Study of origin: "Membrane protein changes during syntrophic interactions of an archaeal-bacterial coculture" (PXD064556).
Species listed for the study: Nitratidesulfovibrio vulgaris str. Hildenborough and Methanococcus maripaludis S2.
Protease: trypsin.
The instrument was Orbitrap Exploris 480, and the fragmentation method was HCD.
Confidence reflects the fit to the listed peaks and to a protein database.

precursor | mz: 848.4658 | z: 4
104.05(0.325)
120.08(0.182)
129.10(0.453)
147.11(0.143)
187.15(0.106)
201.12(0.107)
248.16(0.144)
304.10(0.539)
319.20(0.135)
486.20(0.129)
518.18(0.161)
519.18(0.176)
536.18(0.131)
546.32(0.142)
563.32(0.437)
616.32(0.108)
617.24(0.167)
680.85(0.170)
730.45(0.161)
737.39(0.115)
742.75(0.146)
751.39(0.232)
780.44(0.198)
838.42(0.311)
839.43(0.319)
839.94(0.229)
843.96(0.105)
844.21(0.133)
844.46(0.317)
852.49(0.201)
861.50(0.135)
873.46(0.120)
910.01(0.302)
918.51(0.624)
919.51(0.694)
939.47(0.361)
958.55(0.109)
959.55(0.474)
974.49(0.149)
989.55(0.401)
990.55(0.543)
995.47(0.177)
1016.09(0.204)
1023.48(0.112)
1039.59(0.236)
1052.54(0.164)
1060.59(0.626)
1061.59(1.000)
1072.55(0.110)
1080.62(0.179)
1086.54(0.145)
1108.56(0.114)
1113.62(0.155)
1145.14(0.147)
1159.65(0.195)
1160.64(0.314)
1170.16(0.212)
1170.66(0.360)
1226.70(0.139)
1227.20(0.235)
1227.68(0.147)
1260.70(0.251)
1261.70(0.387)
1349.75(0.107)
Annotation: y18++ 959.55; y1-H2O 129.10; y5 563.32; y9 939.47; b21++ isotope 1170.66; M immonium 104.05; y8 isotope 839.43; p-NH3++++ isotope 844.46; y8 838.42; y17++ 910.01; b22++ isotope 1227.20; y7 751.39; b21++ 1170.16; y19++ 1016.09; y16++ 852.49; b21+++ 780.44; F immonium 120.08; y20++ 1080.62; b12++ 680.85; y10 1052.54; b20++ 1113.62; b9 974.49; y21++ 1145.14; b20+++ 742.75; y2 248.16; y1 147.11; b22++ 1226.70; p-NH3++++ 844.21; b8 873.46; b13++ 737.39; b11++ 616.32; p-H2O++++ 843.96
What it could be:
1. SGMNELKITKEEIVDALRVVLLTSGMPAFTK (near certain, 99%)
Calculated mass: 3389.8302 Da
Error: +1.1 ppm
Explained intensity: 46%
Backbone bonds with an ion: 16 of 30
Source protein: Carboxymuconolactone decarboxylase-like domain-containing protein (MMP1156, Q6LY37)
Location: 66-96
Protein's organism: Methanococcus maripaludis
Residues the ladder does not order: S1-I8, A16-V20, G25-M26, P27-F29
Probably mixed in: DMGMTVAAGMAIQVTAK [z=2] - b3 304.10; y3 319.20; b5 536.18; y5 546.32; y7 730.45; y9 918.51; y10 989.55; y11 1060.59; y12 1159.65; y13 1260.70